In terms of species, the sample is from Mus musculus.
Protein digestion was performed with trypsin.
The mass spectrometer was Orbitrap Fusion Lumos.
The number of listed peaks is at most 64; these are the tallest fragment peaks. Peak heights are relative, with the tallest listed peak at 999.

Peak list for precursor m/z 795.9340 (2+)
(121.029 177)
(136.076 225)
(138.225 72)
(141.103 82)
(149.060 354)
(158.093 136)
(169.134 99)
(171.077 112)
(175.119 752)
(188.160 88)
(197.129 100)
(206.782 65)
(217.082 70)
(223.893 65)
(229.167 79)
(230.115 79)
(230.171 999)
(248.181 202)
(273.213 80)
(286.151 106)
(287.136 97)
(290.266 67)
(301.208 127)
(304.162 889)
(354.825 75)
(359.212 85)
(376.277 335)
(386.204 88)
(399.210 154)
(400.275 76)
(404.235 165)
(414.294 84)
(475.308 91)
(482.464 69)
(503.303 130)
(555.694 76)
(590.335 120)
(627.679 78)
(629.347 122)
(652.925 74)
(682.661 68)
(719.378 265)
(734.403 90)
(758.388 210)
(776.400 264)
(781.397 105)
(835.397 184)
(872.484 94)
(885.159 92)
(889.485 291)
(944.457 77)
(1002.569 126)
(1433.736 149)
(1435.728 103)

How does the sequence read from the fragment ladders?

Given a precursor m/z of 795.9340 and a charge of 2+, the neutral mass equals 1589.853 Da.

Series: y; read from: C-terminus; start: water plus a proton (19.018):
y1 175.119: +156.101 = R
y2 304.162: +129.043 = E
y? 872.484: +568.322 = residues not identified by this step
From the last y ion to the whole peptide (MH+): 718.38 = residues not identified by this step

b series, reading in from the N-terminus, initial value a proton (1.007):
b2 404.235: +403.228 = perhaps S + S, after taking off the terminal +229.16
b3 503.303: +99.068 = V
b4 590.335: +87.032 = S
b5 719.378: +129.043 = E
b6 776.400: +57.022 = G
b7 889.485: +113.085 = L/I
b8 1002.569: +113.084 = L/I

The complement of y 304.162 lies 285.14 from b 1002.569: a gap that could be E + R, or V + W

Together the steps give [403.228 Da]VSEGLL[285.14 Da]ER, with each open stretch written as its mass. Each L may be isoleucine.

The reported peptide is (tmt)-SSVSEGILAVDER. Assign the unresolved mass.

403.228 = (tmt)-SS (calculated 403.227)
285.14 = AVD (calculated 285.132)
Its calculated mass is 1589.846 Da, and the precursor gives 1589.853.

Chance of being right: 0.99
Explained peaks:
230.171: tag ion
304.162: y2
175.119: y1
889.485: b7
719.378: b5
776.400: b6
758.388: b6-H2O
404.235: b2
158.093: y1-NH3
503.303: b3
1002.569: b8
590.335: b4
286.151: y2-H2O
287.136: y2-NH3
872.484: y8
475.308: a3
217.082: int(SE)